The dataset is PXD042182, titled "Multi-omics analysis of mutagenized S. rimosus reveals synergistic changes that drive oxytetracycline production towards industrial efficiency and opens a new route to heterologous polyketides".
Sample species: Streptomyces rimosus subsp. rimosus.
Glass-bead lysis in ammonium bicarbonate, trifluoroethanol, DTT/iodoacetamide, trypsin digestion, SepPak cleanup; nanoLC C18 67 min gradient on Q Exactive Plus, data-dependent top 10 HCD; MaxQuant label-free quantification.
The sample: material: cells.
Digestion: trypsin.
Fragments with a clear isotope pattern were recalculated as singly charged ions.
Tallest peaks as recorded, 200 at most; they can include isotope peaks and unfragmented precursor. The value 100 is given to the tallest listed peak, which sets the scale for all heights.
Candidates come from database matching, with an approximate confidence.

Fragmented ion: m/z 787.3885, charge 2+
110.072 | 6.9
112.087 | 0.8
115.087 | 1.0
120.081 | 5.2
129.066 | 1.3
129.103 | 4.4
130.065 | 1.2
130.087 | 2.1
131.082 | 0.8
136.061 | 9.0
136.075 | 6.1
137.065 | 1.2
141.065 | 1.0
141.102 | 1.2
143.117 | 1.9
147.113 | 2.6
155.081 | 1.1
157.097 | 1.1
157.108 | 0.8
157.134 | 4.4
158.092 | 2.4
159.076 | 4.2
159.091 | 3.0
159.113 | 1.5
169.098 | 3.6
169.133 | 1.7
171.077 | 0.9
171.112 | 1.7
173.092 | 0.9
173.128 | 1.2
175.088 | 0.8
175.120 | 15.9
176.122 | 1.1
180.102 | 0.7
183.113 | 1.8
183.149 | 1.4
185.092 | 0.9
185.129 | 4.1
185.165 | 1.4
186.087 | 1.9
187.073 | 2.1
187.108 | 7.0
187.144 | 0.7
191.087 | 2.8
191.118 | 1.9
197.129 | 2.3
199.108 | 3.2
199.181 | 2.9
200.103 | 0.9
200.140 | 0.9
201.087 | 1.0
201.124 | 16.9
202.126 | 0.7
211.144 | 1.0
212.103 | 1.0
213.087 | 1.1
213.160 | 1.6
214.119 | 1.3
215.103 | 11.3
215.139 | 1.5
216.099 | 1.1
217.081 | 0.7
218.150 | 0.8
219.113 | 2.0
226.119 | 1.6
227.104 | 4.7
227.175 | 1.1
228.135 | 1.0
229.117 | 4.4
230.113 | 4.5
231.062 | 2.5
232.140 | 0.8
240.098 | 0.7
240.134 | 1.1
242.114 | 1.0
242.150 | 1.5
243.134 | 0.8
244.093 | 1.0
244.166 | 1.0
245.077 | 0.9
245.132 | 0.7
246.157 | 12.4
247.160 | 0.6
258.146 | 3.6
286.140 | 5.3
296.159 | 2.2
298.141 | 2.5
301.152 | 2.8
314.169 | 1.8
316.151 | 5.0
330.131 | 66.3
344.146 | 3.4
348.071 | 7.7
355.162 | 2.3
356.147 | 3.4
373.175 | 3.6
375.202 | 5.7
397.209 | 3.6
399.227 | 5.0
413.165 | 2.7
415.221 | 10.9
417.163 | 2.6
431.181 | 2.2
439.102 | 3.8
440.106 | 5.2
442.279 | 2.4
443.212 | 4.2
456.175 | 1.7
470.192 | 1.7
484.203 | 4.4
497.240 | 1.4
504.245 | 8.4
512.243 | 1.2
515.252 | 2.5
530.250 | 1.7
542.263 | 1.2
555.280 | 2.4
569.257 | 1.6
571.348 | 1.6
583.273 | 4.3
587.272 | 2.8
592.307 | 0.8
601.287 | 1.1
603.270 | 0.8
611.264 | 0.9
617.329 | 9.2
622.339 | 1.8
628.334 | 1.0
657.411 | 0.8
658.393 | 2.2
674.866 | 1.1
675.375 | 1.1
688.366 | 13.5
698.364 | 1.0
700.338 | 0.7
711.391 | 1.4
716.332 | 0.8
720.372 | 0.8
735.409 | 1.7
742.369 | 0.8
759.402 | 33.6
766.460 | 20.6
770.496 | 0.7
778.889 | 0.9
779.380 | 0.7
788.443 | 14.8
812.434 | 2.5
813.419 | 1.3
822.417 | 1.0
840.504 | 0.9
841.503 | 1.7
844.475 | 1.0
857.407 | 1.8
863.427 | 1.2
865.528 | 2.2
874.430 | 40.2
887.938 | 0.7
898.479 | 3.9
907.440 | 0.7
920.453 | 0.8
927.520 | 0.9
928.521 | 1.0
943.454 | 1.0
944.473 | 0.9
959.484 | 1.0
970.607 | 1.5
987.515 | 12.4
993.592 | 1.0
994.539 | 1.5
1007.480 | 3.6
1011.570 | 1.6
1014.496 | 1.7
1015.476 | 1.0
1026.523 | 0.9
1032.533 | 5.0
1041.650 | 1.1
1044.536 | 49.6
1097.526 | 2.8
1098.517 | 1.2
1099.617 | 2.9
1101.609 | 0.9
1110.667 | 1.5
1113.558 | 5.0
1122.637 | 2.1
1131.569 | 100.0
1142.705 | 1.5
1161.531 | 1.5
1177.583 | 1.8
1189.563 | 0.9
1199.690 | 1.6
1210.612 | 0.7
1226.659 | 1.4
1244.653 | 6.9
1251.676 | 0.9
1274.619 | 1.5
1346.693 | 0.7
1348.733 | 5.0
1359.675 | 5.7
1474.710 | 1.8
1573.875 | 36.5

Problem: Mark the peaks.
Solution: 175.12 = y1, 246.16 = y2, 375.20 = y3, 504.25 = y4, 617.33 = y5, 688.37 = y6, 759.40 = y7, 874.43 = y8, 987.52 = y9, 1044.54 = y10, 1131.57 = y11, 1244.65 = y12, 1359.68 = y13, 1474.71 = y14, 215.10 = b2, 330.13 = b3, 443.21 = b4, 530.25 = b5, 587.27 = b6, 157.11 = y1-18, 158.09 = y1-17, 742.37 = y7-17, 857.41 = y8-17, 1026.52 = y10-18, 1113.56 = y11-18, 569.26 = b6-18, 187.11 = a2, 415.22 = a4, 143.12 = int. GL-28, 157.13 = int. AI-28, 159.08 = int. DA-28, 171.11 = int. GL, 173.09 = int. EA-28, 173.13 = int. IS-28, 183.11 = int. IS-18, 185.13 = int. AI, 187.07 = int. DA, 201.09 = int. EA, 201.12 = int. IS, 215.14 = int. IE-28, 229.12 = int. DI, 231.06 = int. DD, 240.13 = int. ISG-18, 243.13 = int. IE, 258.15 = int. ISG, 286.14 = int. GLD, 298.14 = int. DIS-18, 316.15 = int. DIS, 344.15 = int. DDI, 373.18 = int. DISG, 431.18 = int. DDIS, 112.09 = immonium R-17, 176.12 = y1 M+1, 202.13 = int. IS M+1, 247.16 = y2 M+1

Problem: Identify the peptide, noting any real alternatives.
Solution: VDDISGLDAAIEEAR
Posterior probability: 99%

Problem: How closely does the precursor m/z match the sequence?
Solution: Calculated m/z: 787.3888; error: -0.4 ppm.